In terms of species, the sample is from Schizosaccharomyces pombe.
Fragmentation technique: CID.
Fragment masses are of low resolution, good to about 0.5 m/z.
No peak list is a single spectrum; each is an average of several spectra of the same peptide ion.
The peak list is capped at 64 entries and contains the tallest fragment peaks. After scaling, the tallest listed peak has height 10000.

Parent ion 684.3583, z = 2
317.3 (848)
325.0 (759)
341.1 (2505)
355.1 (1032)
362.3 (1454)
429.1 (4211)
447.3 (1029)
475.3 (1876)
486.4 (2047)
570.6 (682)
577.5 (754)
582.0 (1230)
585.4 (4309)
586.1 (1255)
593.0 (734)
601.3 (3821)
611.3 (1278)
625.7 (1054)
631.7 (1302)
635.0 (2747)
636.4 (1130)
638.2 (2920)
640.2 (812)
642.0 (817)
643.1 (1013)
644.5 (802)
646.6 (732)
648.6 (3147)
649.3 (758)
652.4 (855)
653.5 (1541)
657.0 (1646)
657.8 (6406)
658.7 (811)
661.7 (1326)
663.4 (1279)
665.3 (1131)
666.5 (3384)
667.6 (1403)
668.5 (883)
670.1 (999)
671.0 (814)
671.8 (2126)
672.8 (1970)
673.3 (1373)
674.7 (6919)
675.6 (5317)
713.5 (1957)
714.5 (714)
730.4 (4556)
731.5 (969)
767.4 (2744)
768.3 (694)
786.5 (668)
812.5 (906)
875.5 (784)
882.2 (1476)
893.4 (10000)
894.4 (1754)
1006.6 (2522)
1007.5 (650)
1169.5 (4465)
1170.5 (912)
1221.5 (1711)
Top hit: VVYLYEDPLEK
ID confidence: 99%
Other contenders: nothing close
Modifications: none
Elemental formula: C65H98N12O20
Explained intensity: 42%
Bond coverage: 8 of 10
From protein: Endoplasmic reticulum transmembrane helix translocase (cta4, O14072)
Location: 1081-1091
Protein's organism: Schizosaccharomyces pombe
Identified fragments: 362.3 = b3, 447.3 = a4 or y7²⁺, 475.3 = b4, 486.4 = y4, 585.4 = y9²⁺, 601.3 = y5, 635.0 = y10²⁺, 638.2 = b5, 730.4 = y6, 731.5 = y6 iso1, 767.4 = b6, 768.3 = b6 iso1, 875.5 = y7-H2O, 893.4 = y7, 894.4 = y7 iso1, 1006.6 = y8, 1007.5 = y8 iso1, 1169.5 = y9, 1170.5 = y9 iso1, 1221.5 = b10